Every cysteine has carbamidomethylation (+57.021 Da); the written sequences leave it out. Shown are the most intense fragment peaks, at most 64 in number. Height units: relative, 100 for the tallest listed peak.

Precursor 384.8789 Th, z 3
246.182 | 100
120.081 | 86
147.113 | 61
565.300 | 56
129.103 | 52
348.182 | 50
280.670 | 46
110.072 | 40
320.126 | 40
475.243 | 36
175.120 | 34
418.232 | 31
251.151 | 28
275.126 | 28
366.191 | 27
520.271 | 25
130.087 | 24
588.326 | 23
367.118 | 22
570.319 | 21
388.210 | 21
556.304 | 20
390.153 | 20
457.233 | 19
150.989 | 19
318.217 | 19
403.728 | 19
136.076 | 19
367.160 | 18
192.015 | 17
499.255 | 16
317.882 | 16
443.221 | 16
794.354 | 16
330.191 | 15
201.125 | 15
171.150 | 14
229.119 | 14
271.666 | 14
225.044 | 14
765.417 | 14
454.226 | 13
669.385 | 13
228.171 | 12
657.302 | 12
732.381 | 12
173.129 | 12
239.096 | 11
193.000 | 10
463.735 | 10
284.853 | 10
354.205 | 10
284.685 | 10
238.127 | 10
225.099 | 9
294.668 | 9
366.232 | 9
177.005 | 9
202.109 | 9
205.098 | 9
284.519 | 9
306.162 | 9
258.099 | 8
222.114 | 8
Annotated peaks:
y(1) +K 147.113
y(2) +V 246.182
y(4) +GD 418.232
y(5) +F 565.300
y(7) +SL 765.417
y(9)++ +HH 520.271
b(2) +IH 251.151
b(3) +H 388.210
b(4) +S 475.243
b(4)++ 238.127
b(5) +L 588.326
b(5)++ 294.668
b(8)++ +FGD 454.226
y(1)-H2O 129.103
y(1)-NH3 130.087
y(2)-H2O 228.171
b(4)-H2O 457.233
b(4)-H2O++ 229.119
b(5)-H2O 570.319
int SL-CO 173.129
int SL 201.125
int FG 205.098
int HS 225.099
int HH 275.126
int FGD 320.126
immonium H 110.072
immonium F 120.081
Match: IHHSLFGDVK (very high, 99%)
Modifications: none; Molecular formula: C53H81N15O14; Error: +5.3 ppm; Share of listed intensity explained: 57%; Bond coverage: 8 of 9; From protein: Melanoma-associated antigen D2 (MAGED2, Q9UNF1); Location: 404-413; Precursor neutral mass: 1151.615 Da

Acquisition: Sample species: Homo sapiens. Frag. method: HCD.